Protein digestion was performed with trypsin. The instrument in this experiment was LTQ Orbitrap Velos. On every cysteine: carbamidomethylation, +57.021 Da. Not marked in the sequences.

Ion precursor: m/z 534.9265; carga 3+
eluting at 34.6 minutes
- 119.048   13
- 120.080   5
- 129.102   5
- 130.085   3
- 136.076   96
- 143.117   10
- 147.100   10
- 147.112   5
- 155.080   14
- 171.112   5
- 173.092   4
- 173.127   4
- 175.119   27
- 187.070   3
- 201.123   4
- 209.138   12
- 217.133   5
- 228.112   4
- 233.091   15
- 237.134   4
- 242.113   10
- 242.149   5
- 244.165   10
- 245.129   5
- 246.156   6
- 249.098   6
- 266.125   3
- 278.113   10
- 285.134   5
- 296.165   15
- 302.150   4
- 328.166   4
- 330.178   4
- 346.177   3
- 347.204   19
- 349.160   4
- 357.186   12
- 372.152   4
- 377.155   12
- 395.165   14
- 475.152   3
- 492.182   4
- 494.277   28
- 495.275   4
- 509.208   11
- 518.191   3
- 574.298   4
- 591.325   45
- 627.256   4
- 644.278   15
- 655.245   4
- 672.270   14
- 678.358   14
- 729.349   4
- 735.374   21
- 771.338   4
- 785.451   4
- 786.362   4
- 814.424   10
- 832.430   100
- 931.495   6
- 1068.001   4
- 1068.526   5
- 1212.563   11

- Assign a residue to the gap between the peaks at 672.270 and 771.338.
  The gap amounts to 99.068; the matching residue is valine (V) at residue mass 99.068.

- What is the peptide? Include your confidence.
  YNEQHVPGSPFTAR, 0.99

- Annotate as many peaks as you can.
  175.12 → y1
246.16 → y2
347.20 → y3
494.28 → y4
591.33 → y5
296.17 → y5^2
678.36 → y6
735.37 → y7
832.43 → y8
931.50 → y9
278.11 → b2
672.27 → b5
771.34 → b6
330.18 → y3-17
574.30 → y5-17
814.42 → y8-18
518.19 → b4-17
655.25 → b5-17
644.28 → a5
155.08 → internal PG
173.09 → internal TA
209.14 → internal HV-28
217.13 → internal PF-28
237.13 → internal HV
242.11 → internal PGS
245.13 → internal PF
266.13 → internal QH
328.17 → internal PFT-18
346.18 → internal PFT
372.15 → internal NEQ
377.16 → internal EQH-18
395.17 → internal EQH
509.21 → internal NEQH
120.08 → immonium F
136.08 → immonium Y

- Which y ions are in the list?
  y1, y2, y3, y4, y5, y6, y7, y8 and y9.

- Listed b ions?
  b2, b5 and b6.